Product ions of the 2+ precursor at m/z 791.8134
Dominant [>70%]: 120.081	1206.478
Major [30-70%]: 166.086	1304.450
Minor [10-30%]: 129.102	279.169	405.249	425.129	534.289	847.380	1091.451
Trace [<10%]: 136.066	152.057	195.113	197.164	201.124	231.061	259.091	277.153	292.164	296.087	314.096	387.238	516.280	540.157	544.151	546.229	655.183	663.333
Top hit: KYLEES[Phospho]DEDDLF
Probability correct: 99%
Theoretical neutral mass: 1581.6124 Da
Share of listed intensity explained: 81%
Bonds covered: 6 of 11
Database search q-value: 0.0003
Organism: Homo sapiens
Precursor neutral mass: 1581.612 Da
Order taken from the database: K1-Y2, S6-D10
Assigned peaks:
Imm-F: 120.081
y1: 166.086
int. DD: 231.061
int. EE: 259.091
int. YL: 277.153
y2: 279.169
b2: 292.164
b3-H2O: 387.238
b3: 405.249
b4-H2O: 516.280
b4: 534.289
b9-H3PO4^2: 546.229
b5: 663.333
b7-H3PO4: 847.380
b9-H3PO4: 1091.451
b10-H3PO4: 1206.478
b10: 1304.450

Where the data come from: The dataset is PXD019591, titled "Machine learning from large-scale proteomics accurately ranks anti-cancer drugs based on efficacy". Species of origin: Homo sapiens. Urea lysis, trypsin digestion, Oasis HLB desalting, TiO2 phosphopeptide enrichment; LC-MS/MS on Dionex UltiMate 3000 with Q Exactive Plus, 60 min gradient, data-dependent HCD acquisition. Protease used: trypsin. The mass spectrometer was Q Exactive Plus.